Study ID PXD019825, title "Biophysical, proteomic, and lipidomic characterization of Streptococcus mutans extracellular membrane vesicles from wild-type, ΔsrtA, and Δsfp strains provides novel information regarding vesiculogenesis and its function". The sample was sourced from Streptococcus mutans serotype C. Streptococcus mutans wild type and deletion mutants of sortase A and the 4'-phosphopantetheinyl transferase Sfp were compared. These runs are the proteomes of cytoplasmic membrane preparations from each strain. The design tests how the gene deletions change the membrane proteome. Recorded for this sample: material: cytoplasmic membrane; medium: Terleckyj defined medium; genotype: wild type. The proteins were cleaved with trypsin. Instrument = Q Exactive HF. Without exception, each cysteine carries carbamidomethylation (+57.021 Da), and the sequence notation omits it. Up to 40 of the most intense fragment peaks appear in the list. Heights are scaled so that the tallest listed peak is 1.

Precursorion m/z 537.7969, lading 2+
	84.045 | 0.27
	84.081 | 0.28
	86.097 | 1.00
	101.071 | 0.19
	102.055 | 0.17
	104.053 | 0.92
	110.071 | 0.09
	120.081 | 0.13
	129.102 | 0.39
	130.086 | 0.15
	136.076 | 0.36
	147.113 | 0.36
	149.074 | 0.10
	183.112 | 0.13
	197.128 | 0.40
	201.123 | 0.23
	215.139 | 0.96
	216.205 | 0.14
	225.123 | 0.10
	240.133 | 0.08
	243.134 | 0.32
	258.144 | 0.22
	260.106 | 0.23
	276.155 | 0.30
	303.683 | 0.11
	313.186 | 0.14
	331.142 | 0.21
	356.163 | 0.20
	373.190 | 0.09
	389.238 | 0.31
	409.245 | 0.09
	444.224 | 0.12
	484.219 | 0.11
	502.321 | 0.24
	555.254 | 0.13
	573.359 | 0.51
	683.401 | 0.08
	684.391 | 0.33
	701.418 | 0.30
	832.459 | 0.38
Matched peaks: 147.113: y1 | 276.155: y2 | 389.238: y3 | 502.321: y4 | 573.359: y5 | 701.418: y6 | 832.459: y7 | 243.134: b2 | 129.102: y1-H2O | 130.086: y1-NH3 | 258.144: y2-H2O | 683.401: y6-H2O | 684.391: y6-NH3 | 225.123: b2-H2O | 356.163: b3-H2O | 484.219: b4-H2O | 555.254: b5-H2O | 102.055: a1 | 215.139: a2 | 260.106: int MQ | 313.186: int QAL | 331.142: int MQA | 373.190: int LMQ | 444.224: int LMQA | 84.045: imm E-H2O | 84.081: imm K-NH3 | 86.097: imm L/I | 101.071: imm Q | 104.053: imm M
Proposed peptide: ELMQALIEK (99%)
Molecular formula: C47H83N11O15S | Theoretical neutral mass: 1073.5791 Da | Precursor mass error: +0.2 ppm | Bond coverage: 7 of 8 | From protein: Threonine synthase (IGS65_007990, A0AAX1K1Z2) | Species: Streptococcus mutans | Neutral mass: 1073.579 Da | Order not shown by the fragments: E1-L2